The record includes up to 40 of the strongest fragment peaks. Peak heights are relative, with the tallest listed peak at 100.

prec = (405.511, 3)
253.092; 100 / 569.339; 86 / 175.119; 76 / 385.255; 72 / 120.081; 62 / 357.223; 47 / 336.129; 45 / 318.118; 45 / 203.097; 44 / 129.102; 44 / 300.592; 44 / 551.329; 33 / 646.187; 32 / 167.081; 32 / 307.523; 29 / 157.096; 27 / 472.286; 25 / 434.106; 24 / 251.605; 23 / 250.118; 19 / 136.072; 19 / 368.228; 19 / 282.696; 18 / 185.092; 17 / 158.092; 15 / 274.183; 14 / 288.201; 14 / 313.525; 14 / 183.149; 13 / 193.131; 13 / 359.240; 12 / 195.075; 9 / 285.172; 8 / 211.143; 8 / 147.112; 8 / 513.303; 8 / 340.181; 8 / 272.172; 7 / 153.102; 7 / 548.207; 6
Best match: HDT(ph)PDPSPLR, probability 99%
Molecular formula: C48H76N15O20P | Matched intensity: 58% | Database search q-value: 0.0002 | Protein match: BUD13 homolog (BUD13, Q9BRD0) | Location: 157-166 | Protein's organism: Homo sapiens | Observed mass: 1213.511 Da | Order taken from the database: H1-D2, P4-D5
Marked peaks: 157.096 is int PS-CO, 158.092 is y1-NH3, 167.081 is int PS-H2O, 175.119 is y1, 183.149 is int PL-CO, 185.092 is int PS, 193.131 is y3^2, 211.143 is int PL, 253.092 is b2, 285.172 is y5^2, 288.201 is y2, 336.129 is b3-H3PO4, 368.228 is y3-NH3, 385.255 is y3, 434.106 is b3, 472.286 is y4, 548.207 is b5-H3PO4, 551.329 is y5-H2O, 569.339 is y5, 646.187 is b5

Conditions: The sample material stems from Homo sapiens. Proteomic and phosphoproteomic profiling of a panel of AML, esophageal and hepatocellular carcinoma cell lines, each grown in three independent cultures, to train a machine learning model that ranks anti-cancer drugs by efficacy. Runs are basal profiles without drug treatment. Experimental condition: material: cancer cell line. Digestion was done with trypsin. These spectra were measured on Q Exactive Plus.